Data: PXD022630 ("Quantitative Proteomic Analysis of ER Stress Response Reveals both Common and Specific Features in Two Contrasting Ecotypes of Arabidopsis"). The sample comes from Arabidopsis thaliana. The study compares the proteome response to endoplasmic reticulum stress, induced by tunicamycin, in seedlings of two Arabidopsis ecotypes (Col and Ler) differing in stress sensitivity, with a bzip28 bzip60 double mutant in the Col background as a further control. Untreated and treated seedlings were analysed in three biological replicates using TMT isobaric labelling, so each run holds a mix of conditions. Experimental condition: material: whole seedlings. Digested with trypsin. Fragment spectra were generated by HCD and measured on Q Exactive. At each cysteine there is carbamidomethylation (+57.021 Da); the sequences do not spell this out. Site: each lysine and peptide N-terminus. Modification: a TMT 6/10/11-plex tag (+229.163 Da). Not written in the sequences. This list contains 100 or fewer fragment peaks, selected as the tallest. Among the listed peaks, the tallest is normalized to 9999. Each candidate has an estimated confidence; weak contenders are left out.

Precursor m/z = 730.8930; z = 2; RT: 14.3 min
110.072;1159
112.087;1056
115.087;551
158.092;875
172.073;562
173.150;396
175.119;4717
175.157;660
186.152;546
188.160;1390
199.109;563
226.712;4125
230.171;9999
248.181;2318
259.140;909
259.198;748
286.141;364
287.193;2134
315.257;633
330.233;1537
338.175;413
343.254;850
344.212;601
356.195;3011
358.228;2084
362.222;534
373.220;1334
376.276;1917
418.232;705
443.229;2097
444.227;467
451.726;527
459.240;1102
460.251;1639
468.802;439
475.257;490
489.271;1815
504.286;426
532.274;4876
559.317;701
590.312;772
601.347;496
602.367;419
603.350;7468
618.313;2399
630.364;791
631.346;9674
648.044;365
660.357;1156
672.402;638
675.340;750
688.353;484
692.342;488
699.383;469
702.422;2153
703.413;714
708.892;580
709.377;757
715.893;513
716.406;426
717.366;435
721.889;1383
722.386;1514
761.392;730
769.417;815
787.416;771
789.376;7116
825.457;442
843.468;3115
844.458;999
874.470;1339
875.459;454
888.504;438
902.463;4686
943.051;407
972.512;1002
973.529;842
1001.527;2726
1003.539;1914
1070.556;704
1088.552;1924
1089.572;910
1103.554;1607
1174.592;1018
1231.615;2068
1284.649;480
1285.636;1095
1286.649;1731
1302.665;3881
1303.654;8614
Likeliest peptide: GAMEGNLVSPTR, probability 90%
Modified residues: only the fixed ones
Calculated monoisotopic mass: 1459.7656 Da
Mass error: +4.0 ppm
Share of listed intensity explained: 51%
Neutral mass: 1459.771 Da
Peak identities:
112.087,imm R-NH3
158.092,y1-NH3
175.119,y1
230.171,intact tag
259.140,y2-NH3
259.198,a1
286.141,int(SPT)
287.193,b1
330.233,a2
356.195,y3-NH3
358.228,b2
373.220,y3
443.229,y4-NH3
444.227,y4-NH3 M+1
460.251,y4
489.271,b3
559.317,y5
590.312,a4
618.313,b4
672.402,y6
675.340,b5
721.889,p-H2O(2+)
722.386,p-NH3(2+)
761.392,a6
769.417,y7-NH3
789.376,b6
825.457,y8-H2O
843.468,y8
844.458,y8 M+1
874.470,a7
875.459,a7 M+1
902.463,b7
972.512,y9
973.529,a8
1001.527,b8
1070.556,b9-H2O
1088.552,b9
1089.572,b9 M+1
1103.554,y10
1174.592,y11
1286.649,b11